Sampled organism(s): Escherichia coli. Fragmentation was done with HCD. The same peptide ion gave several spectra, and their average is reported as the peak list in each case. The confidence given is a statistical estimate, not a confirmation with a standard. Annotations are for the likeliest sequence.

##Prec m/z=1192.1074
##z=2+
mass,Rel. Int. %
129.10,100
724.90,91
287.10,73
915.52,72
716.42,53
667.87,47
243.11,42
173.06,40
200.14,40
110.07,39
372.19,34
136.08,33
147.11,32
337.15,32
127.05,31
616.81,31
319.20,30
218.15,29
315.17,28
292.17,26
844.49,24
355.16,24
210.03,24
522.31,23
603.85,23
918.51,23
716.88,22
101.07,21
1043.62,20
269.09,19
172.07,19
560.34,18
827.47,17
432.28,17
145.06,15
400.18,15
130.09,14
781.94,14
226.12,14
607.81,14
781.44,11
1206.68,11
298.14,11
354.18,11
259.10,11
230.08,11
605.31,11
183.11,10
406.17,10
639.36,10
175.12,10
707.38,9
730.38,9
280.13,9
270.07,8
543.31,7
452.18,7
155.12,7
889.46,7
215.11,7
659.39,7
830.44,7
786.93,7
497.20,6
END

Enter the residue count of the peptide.
22 residues long.

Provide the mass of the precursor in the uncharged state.
2382.200 Da, the result of (m/z minus 1.00728) times 2.

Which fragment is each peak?
y1 147.11
y2 218.15
y3 319.20
y4 432.28
y5 560.34
y7 716.42
y8 844.49
y9 915.52
y10 1043.62
y11 1206.68
y11++ 603.85
y12++ 639.36
y13++ 667.87
y14++ 724.90
y15++ 781.44
y1-H2O 129.10
y1-NH3 130.09
y2-H2O 200.14
y5-NH3 543.31
y8-NH3 827.47
int. NGA 243.11
int. GDN 287.10
int. GDNI 400.18
int. NGAY 406.17
Imm-Q 101.07
Imm-Y 136.08
y15++ isotope 781.94

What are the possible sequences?
M[Oxidation]PYKGDNINGAYKAQGVQLTAK
Estimated confidence: almost certain
Not ruled out: none

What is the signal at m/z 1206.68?
The ion observed at m/z 1206.68 is y11. It represents the last 11 residues (YKAQGVQLTAK), charge 1+.

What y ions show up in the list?
y1, y2, y3, y4, y5, y7, y8, y9, y10, y11, y12, y13, y14 and y15.